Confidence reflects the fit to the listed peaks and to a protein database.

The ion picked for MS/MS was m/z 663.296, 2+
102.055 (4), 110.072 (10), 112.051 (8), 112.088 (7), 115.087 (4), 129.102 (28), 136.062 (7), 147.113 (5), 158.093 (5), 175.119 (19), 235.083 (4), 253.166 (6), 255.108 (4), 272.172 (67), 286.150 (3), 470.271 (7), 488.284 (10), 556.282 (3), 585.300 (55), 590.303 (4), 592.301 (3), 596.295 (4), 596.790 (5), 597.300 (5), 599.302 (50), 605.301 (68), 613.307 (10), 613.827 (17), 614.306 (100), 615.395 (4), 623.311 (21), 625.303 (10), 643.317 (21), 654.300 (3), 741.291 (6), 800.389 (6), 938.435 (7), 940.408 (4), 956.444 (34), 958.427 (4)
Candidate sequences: unassigned
Neutral mass: 1324.577 Da

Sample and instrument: Species of origin: Homo sapiens. Measurements were performed with Q Exactive HF as the instrument.